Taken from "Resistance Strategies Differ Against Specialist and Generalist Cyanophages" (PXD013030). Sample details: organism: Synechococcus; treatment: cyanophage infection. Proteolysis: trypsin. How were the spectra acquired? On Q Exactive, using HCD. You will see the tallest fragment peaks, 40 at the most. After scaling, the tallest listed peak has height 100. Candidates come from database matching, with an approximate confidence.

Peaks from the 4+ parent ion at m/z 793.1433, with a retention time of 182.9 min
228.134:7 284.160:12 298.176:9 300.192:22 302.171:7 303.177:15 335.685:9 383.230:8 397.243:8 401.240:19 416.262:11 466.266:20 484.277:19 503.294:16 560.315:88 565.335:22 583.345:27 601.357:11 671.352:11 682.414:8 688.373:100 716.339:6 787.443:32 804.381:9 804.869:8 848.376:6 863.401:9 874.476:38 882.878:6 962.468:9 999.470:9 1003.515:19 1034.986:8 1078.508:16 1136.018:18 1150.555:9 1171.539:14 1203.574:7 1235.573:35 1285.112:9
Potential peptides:
1. SVITTVVGAADSASRFPSASDM(ox)ESVQGSIQR [high]
Mods: oxidation on M22; Error: +2.6 ppm; Intensity explained: 84%; Bonds covered: 18 of 30; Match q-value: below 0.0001; Precursor neutral mass: 3168.544 Da; Residues the ladder does not order: S1-I3, T5-V6, G8-A9, S14-D21, Q30-R31
Labelled peaks: 228.134 = int. VQ | 284.160 = int. TTV-H2O | 300.192 = b3 | 302.171 = int. TTV | 303.177 = y2 | 335.685 = y6-H2O²⁺ | 383.230 = b4-H2O | 401.240 = b4 | 416.262 = y3 | 484.277 = b5-H2O | 503.294 = y4 | 560.315 = y5 | 583.345 = b6-H2O | 601.357 = b6 | 671.352 = y6-NH3 | 682.414 = b7-H2O | 688.373 = y6 | 787.443 = y7 | 874.476 = y8 | 999.470 = y18²⁺ | 1003.515 = y9 | 1034.986 = y19²⁺ | 1078.508 = y20²⁺ | 1136.018 = y21²⁺ | 1150.555 = y10 | 1171.539 = y22²⁺ | 1203.574 = y24-CH4SO²⁺ | 1235.573 = y24²⁺ | 1285.112 = y25²⁺